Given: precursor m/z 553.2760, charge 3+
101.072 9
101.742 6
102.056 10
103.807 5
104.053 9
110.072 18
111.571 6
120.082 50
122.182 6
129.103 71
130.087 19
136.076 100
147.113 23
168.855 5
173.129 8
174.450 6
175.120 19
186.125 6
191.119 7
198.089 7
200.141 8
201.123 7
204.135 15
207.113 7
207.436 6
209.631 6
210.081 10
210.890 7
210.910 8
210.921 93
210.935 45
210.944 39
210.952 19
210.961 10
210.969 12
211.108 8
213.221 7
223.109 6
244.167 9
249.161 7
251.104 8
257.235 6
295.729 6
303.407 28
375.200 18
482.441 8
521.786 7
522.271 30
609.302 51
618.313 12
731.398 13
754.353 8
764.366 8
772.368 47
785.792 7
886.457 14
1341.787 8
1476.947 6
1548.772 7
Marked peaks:
* 175.120 = y1
* 375.200 = y3
* 522.271 = y4
* 609.302 = y5
* 772.368 = y6
* 200.141 = b2
* 886.457 = b8
* 754.353 = y6-H2O
* 102.056 = imm. E
* 120.082 = imm. F
* 136.076 = imm. Y
Possible sequences: {"AKLEDESIYSFAER": "90%"}
Calculated monoisotopic mass: 1656.7995 Da; Error: +4.0 ppm; Protein match: Protoporphyrinogen oxidase (Ppox, Q9U8D0); Location: 137-150; Protein's organism: Drosophila melanogaster; Precursor neutral mass: 1656.806 Da

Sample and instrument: The sample was sourced from Drosophila melanogaster. Digestion enzyme: trypsin. MS/MS fragmentation: HCD.